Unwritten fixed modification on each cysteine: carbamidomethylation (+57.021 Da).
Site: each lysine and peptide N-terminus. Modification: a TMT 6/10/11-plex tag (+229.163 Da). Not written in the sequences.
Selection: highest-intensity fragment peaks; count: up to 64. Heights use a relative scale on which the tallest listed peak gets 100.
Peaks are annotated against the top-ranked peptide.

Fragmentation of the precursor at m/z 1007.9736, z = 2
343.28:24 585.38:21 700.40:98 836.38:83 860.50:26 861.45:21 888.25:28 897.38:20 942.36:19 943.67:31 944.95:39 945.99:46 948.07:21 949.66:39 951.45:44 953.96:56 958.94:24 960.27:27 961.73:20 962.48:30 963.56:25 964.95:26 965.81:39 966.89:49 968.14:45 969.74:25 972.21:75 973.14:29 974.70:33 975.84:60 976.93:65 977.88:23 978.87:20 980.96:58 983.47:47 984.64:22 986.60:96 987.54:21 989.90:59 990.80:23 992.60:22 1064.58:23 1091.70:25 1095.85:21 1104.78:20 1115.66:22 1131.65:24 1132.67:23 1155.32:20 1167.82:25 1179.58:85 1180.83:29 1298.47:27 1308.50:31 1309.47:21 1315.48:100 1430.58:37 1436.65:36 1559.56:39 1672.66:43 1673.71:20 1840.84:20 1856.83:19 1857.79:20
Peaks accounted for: y_6 836.38 | y_7 951.45 | y_10 1315.48 | y_11 1430.58 | y_12 1559.56 | y_13 1672.66 | b_1 343.28 | b_3 585.38 | b_4 700.40 | b_5 860.50 | b_7 1064.58 | b_8 1179.58 | b_9 1308.50 | b_10 1436.65 | b_13 1840.84 | y_10-NH3 1298.47 | b_9 M+1 1309.47 | y_13 M+1 1673.71
Proposed sequence: ILEDCGFDEQQEFR
Probability: 99%
Alternatives: n/a
Mods: only the fixed ones | Chemical formula: C84[13C]4H132N21[15N]O30S | Calculated mass: 2013.9305 Da | Precursor error: +1.1 ppm | Share of listed intensity explained: 34% | Bond coverage: 10 of 13 | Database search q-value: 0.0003 | Source protein: TBC1 domain family member 4 (Tbc1d4, Q8BYJ6) | Position in protein: 306-319 | Neutral mass: 2013.933 Da | Stretches of unproven order: G6-F7, Q11-F13

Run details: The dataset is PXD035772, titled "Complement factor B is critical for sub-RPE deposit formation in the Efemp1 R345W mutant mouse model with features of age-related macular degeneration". Species: Mus musculus. Proteins were digested with trypsin. Acquisition: CID on Orbitrap Fusion Lumos. The fragment scans are low resolution (about ±0.5 m/z).